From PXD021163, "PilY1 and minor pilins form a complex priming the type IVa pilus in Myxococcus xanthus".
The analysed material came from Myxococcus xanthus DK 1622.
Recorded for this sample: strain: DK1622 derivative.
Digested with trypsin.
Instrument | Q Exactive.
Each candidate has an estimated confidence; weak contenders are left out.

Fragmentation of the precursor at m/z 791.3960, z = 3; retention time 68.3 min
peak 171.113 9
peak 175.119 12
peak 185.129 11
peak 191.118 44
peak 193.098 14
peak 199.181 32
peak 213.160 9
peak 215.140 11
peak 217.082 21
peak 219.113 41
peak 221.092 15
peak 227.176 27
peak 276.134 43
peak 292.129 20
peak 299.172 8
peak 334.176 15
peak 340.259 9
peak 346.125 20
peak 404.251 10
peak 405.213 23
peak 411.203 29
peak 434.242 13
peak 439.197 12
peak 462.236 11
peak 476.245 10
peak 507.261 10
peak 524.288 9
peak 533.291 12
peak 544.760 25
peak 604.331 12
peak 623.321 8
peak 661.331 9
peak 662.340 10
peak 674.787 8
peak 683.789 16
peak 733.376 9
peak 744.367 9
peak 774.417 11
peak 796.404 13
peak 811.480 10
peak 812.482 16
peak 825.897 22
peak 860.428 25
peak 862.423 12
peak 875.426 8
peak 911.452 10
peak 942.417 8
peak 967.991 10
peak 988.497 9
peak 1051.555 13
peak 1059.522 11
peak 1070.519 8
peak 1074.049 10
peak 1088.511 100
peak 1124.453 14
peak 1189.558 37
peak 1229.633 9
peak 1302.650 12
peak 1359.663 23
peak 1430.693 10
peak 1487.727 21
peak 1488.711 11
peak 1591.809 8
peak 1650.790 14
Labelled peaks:
- 404.251: y3+
- 533.291: y4+
- 604.331: y5+
- 733.376: y6+
- 862.423: y7+
- 1088.511: y9+
- 544.760: y9++
- 1189.558: y10+
- 1302.650: y11+
- 1359.663: y12+
- 1430.693: y13+
- 1487.727: y14+
- 744.367: y14++
- 1650.790: y15+
- 825.897: y15++
- 875.426: y16++
- 219.113: b2+
- 276.134: b3+
- 439.197: b4+
- 623.321: b6+
- 1070.519: b11+
- 191.118: a2+
- 411.203: a4+
- 171.113: int. AV
- 185.129: int. LA
- 193.098: int. GY-CO
- 215.140: int. LT
- 221.092: int. GY
- 292.129: int. AGY
- 299.172: int. GAGL
- 334.176: int. GYL
- 405.213: int. AGYL
Sequence: FAGYLAVYGAGLTPEEEAEKEK
Match confidence: confident
Elemental formula: C108H162N24O36; Calculated monoisotopic mass: 2371.1584 Da; Share of listed intensity explained: 61%; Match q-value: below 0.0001; Protein's organism: Myxococcus xanthus; Observed mass: 2371.166 Da; Residues the ladder does not order: F1-A2, L5-A6, P14-E15, K20-K22